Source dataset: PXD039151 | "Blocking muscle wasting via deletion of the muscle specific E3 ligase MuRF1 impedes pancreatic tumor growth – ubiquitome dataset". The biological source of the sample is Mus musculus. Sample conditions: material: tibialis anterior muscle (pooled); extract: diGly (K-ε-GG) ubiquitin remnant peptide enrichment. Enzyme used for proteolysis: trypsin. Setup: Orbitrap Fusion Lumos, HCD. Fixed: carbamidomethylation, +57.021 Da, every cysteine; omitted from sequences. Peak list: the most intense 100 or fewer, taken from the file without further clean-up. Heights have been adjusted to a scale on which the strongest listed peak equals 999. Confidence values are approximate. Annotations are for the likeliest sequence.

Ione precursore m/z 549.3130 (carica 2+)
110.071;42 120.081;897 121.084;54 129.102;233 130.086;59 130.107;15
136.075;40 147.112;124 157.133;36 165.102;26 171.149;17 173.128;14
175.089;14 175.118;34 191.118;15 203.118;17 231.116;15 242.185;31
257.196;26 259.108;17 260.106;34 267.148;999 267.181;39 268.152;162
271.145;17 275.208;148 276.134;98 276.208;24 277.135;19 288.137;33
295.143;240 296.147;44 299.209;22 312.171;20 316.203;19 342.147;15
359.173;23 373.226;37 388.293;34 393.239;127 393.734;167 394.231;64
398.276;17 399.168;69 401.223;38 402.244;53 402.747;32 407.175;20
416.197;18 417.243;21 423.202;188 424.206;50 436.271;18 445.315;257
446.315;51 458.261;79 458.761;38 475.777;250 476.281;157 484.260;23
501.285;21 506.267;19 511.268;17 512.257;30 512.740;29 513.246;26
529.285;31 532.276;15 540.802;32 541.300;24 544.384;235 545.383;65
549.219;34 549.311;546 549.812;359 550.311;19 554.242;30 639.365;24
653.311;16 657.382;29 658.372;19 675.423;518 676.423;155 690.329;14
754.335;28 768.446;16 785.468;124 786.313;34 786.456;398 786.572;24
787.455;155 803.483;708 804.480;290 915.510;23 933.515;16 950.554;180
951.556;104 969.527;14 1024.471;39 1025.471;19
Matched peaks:
m/z 120.081: imm. F
m/z 121.084: imm. F+i
m/z 129.102: y1-H2O
m/z 130.086: y1-NH3
m/z 130.107: y1-H2O+i
m/z 147.112: y1
m/z 231.116: internal MV
m/z 242.185: internal LK
m/z 257.196: y2-H2O
m/z 260.106: internal QM
m/z 267.148: a2
m/z 268.152: a2+i
m/z 275.208: y2
m/z 276.134: internal FQ
m/z 276.208: y2+i
m/z 277.135: internal FQ+i
m/z 288.137: internal MVG
m/z 295.143: b2
m/z 296.147: b2+i
m/z 299.209: internal GLK
m/z 359.173: internal QMV
m/z 388.293: y3
m/z 393.734: y7-NH3(2+)
m/z 394.231: y7-NH3(2+)+i
m/z 398.276: internal VGLK
m/z 401.223: internal MVGL
m/z 402.244: y7(2+)
m/z 402.747: y7(2+)+i
m/z 407.175: internal FQM
m/z 416.197: internal QMVG
m/z 423.202: b3
m/z 424.206: b3+i
m/z 445.315: y4
m/z 446.315: y4+i
m/z 475.777: y8(2+)
m/z 476.281: y8(2+)+i
m/z 540.802: precursor-NH3(2+)
m/z 541.300: precursor-NH3(2+)+i
m/z 544.384: y5
m/z 545.383: y5+i
m/z 549.311: precursor(2+)
m/z 549.812: precursor(2+)+i
m/z 550.311: precursor(2+)+2i
m/z 554.242: b4
m/z 653.311: b5
m/z 675.423: y6
m/z 676.423: y6+i
m/z 786.456: y7-NH3
m/z 787.455: y7-NH3+i
m/z 803.483: y7
m/z 804.480: y7+i
m/z 950.554: y8
m/z 951.556: y8+i
Match: FFQMVGLKK (0.99)
Calculated mass: 1096.6103 Da
Precursor mass error: +1.0 ppm
Backbone bonds with an ion: 8 of 8
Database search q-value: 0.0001
Taxon: Mus musculus
Order not shown by the fragments: none